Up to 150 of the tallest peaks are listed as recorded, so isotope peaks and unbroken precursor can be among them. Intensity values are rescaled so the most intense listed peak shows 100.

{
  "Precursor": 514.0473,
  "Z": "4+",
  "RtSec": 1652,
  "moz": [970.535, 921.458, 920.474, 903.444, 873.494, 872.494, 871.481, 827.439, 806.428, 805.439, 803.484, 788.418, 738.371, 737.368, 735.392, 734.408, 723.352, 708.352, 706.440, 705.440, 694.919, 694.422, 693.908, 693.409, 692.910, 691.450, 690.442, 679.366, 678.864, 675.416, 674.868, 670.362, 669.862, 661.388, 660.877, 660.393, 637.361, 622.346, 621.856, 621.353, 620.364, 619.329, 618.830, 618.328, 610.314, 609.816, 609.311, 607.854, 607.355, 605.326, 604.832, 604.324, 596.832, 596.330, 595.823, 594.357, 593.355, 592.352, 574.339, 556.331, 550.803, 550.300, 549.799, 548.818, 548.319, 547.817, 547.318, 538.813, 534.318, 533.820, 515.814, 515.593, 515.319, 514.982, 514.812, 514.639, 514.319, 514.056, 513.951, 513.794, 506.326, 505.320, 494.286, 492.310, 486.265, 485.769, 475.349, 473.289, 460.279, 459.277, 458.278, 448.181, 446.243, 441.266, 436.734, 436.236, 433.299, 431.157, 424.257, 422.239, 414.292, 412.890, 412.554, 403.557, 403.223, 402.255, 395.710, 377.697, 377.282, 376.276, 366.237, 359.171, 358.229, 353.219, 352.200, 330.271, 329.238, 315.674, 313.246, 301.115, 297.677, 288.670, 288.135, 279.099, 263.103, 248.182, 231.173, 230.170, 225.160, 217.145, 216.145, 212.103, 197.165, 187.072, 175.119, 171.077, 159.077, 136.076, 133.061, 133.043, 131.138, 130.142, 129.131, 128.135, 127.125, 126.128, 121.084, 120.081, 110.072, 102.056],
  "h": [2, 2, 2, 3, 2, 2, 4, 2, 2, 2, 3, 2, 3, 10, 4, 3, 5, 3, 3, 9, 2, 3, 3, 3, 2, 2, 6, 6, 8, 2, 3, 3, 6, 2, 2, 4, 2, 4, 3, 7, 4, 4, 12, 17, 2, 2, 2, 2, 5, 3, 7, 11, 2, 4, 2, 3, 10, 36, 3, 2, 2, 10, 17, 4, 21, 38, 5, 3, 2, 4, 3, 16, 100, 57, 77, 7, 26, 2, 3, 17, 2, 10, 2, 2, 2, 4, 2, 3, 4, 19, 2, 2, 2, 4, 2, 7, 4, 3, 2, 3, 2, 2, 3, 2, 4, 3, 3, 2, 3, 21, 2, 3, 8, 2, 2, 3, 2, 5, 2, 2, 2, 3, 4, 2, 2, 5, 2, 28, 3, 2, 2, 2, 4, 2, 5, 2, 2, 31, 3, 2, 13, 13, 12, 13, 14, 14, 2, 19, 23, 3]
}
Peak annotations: 102.056 [Imm-E], 110.072 [Imm-H], 126.128 [reporter ion], 127.125 [reporter ion], 128.135 [reporter ion], 129.131 [reporter ion], 130.142 [reporter ion], 131.138 [reporter ion], 136.076 [Imm-Y], 230.170 [tag ion], 231.173 [tag ion iso1], 329.238 [b1], 353.219 [y4 2+], 376.276 [y1], 377.282 [y1 iso1], 412.554 [b8 3+], 412.890 [b8 3+ iso1], 436.236 [b5 2+], 436.734 [b5 2+ iso1], 485.769 [b6 2+], 492.310 [b2], 505.320 [y2], 506.326 [y2 iso1], 549.799 [b7 2+], 550.300 [b7 2+ iso1], 550.803 [b7 2+ iso2], 574.339 [y3-H2O], 592.352 [y3], 593.355 [y3 iso1], 594.357 [y3 iso2], 618.328 [b8 2+], 618.830 [b8 2+ iso1], 619.329 [b8 2+ iso2], 620.364 [b3], 660.393 [y9 2+], 674.868 [b9 2+], 705.440 [y4], 706.440 [y4 iso1], 734.408 [b4], 970.535 [b6]
Shortlist:
1. [+229.1629]-VYQNHVQHLISEK[+229.1629] (high, 99%)
Elemental formula: C87[13C]8H151N23[15N]2O25 | Mass error: +3.8 ppm | Share of listed intensity explained: 34% | Bonds covered: 12 of 12 | From protein: Rho GTPase-activating protein 5 (Arhgap5, A6HBI5) | Position in protein: 413-425 | Taxon: Rattus norvegicus | Precursor neutral mass: 2052.160 Da

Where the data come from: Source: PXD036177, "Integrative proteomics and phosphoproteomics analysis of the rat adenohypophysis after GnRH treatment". Species of origin: Rattus norvegicus. Experimental condition: material: adenohypophysis; multiplexed conditions: negative control and GnRH (gonadorelin) treated. The protein sample was treated with trypsin for digestion. The fragmentation method was HCD, and the measurements were made on Q Exactive HF.